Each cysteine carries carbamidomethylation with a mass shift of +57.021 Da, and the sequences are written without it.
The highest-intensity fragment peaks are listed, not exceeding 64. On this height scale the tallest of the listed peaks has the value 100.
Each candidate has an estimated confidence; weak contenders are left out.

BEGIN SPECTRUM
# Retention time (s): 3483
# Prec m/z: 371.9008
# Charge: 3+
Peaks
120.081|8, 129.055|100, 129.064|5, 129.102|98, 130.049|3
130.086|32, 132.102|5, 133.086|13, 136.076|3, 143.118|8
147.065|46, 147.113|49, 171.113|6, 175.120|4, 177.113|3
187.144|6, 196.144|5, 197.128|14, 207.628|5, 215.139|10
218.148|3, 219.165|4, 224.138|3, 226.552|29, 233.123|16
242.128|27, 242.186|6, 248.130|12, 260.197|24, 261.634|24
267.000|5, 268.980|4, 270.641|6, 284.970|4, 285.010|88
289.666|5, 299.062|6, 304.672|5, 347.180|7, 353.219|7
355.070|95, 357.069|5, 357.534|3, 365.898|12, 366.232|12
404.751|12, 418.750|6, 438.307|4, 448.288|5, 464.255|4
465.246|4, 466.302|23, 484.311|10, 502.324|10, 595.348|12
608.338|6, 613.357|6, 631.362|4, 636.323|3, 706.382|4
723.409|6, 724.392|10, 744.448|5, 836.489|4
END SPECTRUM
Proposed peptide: QIKLEEILK, 0.99
Chemical formula: C51H92N12O15 | Theoretical neutral mass: 1112.6805 Da | Mass error: +0.1 ppm | Matched intensity: 36% | Cleavages seen: 6 of 8 | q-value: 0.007 | From protein: Translation initiation factor IF-2 (infB, A0ABX5QTG2) | Organism: Fervidobacterium changbaicum | Precursor neutral mass: 1112.681 Da | Residues whose order the peaks leave open: Q1-K3
Marked peaks: 147.113 [y1 +K], 260.197 [y2 +L], 187.144 [y3++ +I], 502.324 [y4 +E], 631.362 [y5 +E], 744.448 [y6 +L], 129.102 [y1-H2O], 130.086 [y1-NH3], 242.186 [y2-H2O], 484.311 [y4-H2O], 613.357 [y5-H2O], 224.138 [b2-H2O], 353.219 [b3-NH3], 177.113 [b3-NH3++], 466.302 [b4-NH3], 595.348 [b5-NH3], 723.409 [b6-H2O], 724.392 [b6-NH3], 836.489 [b7-H2O], 418.750 [b7-H2O++], 365.898 [precursor-H2O+++], 366.232 [precursor-H2O+++ M+1]

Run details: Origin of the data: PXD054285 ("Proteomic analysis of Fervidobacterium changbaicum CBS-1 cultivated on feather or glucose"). Species of origin: Fervidobacterium changbaicum. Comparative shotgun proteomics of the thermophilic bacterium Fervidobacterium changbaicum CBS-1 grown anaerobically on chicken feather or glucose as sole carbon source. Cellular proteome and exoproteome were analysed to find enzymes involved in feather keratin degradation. Recorded for this sample: strain: CBS-1; genome: CP026721. The sample was digested using trypsin. Instrument = Orbitrap Exploris 480.